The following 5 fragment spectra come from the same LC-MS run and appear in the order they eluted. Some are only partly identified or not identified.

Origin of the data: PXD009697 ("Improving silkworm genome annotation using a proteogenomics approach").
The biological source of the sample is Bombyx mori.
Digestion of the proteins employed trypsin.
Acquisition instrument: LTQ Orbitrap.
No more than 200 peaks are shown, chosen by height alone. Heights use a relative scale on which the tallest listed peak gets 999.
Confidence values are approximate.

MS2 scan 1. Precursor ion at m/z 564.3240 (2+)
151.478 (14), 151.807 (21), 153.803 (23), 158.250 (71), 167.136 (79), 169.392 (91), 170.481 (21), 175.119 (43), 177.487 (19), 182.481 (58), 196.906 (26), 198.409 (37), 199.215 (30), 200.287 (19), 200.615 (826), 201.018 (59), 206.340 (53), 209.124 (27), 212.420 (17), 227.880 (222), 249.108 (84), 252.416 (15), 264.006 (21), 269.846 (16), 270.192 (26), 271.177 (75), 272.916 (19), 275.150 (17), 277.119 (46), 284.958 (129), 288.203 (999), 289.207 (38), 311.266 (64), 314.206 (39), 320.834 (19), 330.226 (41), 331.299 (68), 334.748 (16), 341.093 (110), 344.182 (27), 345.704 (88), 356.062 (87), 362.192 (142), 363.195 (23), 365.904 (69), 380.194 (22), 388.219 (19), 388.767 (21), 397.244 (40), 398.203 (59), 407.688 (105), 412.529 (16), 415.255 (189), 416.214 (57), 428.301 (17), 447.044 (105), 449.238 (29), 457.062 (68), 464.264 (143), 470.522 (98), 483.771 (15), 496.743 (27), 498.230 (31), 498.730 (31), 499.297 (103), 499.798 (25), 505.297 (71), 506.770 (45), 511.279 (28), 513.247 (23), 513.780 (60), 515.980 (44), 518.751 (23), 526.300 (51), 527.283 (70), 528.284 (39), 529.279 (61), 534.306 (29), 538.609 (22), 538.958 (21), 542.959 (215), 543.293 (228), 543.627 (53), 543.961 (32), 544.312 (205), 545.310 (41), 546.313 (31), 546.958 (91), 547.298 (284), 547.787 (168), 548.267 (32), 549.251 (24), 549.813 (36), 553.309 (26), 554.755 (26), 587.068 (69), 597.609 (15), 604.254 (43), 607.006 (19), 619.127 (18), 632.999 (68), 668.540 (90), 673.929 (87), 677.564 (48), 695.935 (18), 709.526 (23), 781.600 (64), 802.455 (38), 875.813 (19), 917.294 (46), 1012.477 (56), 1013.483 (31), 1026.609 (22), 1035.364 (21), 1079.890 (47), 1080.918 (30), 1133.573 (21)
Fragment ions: none made
Proposed peptide: unidentified

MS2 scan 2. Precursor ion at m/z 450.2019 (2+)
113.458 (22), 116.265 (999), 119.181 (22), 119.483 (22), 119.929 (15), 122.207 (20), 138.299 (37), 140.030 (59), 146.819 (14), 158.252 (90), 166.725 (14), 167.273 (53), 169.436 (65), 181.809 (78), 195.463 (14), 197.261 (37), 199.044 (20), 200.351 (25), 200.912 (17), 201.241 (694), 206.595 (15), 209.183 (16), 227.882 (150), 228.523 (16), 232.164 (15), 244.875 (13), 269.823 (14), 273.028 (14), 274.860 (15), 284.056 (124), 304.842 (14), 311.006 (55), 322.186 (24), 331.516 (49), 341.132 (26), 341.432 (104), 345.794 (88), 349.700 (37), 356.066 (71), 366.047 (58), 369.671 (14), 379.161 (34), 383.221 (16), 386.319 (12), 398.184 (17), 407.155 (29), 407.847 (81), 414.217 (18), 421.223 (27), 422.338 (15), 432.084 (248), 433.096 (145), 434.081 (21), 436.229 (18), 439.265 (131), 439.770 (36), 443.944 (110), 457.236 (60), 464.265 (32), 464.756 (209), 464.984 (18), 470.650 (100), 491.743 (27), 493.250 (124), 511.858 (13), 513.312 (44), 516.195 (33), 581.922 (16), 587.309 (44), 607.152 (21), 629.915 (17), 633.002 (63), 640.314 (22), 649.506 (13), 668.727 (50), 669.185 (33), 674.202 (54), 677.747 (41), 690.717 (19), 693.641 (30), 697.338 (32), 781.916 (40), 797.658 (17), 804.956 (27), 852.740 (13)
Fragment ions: a4 at 379.161, b4 at 407.155, y4 at 436.229, y5 at 493.250, y6 at 640.314, y7 at 697.338
Proposed peptide: DSGFGGFGR [weak]

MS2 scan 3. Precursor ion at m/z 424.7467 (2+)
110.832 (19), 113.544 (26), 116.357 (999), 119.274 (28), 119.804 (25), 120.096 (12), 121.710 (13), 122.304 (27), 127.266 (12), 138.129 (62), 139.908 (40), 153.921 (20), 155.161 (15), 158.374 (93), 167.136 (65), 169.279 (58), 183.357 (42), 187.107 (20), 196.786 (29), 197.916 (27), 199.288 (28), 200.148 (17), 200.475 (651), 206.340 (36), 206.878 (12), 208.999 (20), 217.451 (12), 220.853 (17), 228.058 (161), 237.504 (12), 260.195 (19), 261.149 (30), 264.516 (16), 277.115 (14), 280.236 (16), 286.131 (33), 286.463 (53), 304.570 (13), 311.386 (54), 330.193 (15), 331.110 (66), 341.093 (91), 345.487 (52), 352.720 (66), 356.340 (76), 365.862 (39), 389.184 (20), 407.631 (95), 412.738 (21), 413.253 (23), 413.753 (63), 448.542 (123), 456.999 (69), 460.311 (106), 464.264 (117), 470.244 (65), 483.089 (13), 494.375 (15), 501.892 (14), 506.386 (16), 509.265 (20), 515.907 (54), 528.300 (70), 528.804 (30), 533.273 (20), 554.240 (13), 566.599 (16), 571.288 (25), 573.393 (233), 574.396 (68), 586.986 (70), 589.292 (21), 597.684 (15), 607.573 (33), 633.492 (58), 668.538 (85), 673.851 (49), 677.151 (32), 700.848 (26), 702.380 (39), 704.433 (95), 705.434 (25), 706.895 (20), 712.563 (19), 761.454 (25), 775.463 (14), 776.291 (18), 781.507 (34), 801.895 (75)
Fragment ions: y2 at 260.195, y6^2 at 352.720, b4 at 389.184, y4 at 460.311, b6-H2O at 571.288, y5 at 573.393, y5 M+1 at 574.396, b6 at 589.292, b7 at 702.380, y6 at 704.433, y6 M+1 at 705.434, y7 at 761.454
Proposed peptide: SGMLSLIK [moderate]

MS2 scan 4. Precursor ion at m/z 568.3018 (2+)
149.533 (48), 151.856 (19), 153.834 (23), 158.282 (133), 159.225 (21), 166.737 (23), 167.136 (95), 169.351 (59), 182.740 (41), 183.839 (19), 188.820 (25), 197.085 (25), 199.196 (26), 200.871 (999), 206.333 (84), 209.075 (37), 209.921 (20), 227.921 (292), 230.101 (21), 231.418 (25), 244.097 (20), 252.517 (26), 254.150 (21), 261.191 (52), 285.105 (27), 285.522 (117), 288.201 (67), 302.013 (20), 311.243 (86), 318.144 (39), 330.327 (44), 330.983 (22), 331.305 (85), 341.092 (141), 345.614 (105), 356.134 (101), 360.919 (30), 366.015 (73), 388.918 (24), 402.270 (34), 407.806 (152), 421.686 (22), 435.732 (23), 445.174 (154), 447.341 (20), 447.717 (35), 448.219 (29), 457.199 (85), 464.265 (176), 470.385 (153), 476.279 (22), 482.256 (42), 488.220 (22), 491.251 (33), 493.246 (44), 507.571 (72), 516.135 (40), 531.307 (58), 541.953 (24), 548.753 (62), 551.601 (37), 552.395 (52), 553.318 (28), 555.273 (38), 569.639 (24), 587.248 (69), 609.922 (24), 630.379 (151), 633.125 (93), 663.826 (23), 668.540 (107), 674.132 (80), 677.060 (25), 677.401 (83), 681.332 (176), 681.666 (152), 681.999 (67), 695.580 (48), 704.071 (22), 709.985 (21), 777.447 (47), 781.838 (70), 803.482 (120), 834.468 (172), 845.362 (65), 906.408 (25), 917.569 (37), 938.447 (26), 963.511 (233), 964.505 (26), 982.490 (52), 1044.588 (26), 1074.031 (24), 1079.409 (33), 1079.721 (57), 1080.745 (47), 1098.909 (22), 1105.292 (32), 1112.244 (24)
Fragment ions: y4 at 402.270, y9^2 at 482.256, y5 at 531.307, y6 at 630.379, y7 at 777.447, y8 at 834.468, y9 at 963.511, y9 M+1 at 964.505
Proposed peptide: TAEGFVEAALK [strong]
Modified residues: none
Elemental formula: C51H82N12O17
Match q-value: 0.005
Taxon: Bombyx mori

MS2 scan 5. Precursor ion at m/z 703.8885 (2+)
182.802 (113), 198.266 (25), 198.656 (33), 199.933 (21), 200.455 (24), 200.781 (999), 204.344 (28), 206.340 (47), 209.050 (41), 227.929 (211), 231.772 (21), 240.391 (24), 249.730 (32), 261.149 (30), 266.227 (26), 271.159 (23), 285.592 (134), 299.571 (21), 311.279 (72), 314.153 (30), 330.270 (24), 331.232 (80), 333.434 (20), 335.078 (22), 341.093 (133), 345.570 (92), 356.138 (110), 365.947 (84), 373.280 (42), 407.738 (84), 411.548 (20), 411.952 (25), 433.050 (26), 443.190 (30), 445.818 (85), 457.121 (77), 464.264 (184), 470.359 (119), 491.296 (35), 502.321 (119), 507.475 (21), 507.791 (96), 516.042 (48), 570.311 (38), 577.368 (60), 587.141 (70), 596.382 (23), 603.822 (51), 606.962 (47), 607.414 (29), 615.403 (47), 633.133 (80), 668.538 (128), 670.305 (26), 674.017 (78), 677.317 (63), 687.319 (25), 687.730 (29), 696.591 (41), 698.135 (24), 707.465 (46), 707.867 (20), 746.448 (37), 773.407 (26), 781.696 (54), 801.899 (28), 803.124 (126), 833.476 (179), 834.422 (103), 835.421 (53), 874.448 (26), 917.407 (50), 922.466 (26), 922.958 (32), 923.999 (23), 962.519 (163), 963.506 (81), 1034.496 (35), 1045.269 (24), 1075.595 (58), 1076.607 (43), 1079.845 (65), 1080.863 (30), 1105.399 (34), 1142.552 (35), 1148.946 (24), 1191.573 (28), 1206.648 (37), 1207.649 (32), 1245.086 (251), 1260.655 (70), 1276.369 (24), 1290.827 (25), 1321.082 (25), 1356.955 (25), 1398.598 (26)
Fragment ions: b3-H2O at 314.153, y3 at 373.280, y4 at 502.321, y10^2 at 603.822, y5 at 615.403, y6 at 746.448, y7 at 833.476, y8 at 962.519, b9 at 1034.496, y9 at 1075.595, y9 M+1 at 1076.607, y10 at 1206.648, y10 M+1 at 1207.649, b11 at 1260.655
Proposed peptide: LSMLESMLELIK [strong]
Modified residues: none
Elemental formula: C62H111N13O19S2
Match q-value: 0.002
Taxon: Bombyx mori